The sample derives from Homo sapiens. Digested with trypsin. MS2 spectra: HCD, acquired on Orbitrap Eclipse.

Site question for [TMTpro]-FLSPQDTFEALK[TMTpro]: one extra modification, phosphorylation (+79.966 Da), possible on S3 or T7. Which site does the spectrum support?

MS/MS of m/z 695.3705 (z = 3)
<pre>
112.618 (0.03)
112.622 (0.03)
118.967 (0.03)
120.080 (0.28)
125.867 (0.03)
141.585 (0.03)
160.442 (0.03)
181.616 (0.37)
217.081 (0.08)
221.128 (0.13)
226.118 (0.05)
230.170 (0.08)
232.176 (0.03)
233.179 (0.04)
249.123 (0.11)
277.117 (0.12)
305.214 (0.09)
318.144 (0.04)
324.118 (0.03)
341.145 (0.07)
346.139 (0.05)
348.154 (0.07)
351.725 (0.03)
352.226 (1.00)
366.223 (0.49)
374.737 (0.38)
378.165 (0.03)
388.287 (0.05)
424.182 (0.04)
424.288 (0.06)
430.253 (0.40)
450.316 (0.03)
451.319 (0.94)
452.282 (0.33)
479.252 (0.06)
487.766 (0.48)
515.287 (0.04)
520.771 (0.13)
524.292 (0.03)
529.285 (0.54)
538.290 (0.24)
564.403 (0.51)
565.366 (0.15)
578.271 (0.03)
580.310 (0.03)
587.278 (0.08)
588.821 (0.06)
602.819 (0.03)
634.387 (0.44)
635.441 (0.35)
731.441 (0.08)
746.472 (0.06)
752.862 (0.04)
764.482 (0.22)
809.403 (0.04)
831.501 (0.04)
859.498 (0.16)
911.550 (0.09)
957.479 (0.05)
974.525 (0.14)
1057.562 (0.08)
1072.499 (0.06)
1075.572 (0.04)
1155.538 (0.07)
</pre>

b5 at 957.479 and b6 at 1072.499 can be explained by S3 but not by T7. Modified at S3: [TMTpro]-FLS[Phospho]PQDTFEALK[TMTpro].

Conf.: 99%
Fragment assignments:
- imm. F, 120.08
- int. DT, 217.08
- int. TF-CO, 221.13
- int. PQ, 226.12
- int. TF, 249.12
- int. FE, 277.12
- whole tag, 305.21
- int. PQD, 341.15
- int. FEA, 348.15
- int. TFE, 378.17
- a1, 424.29
- y1, 451.32
- b1, 452.28
- y2, 564.40
- b2, 565.37
- b3-H3PO4, 634.39
- y3, 635.44
- b4-H3PO4, 731.44
- y4-H2O, 746.47
- y4, 764.48
- b5-H3PO4, 859.50
- y5, 911.55
- b5, 957.48
- b6-H3PO4, 974.53
- b6, 1072.50
- b7-H3PO4, 1075.57
- b7-H2O, 1155.54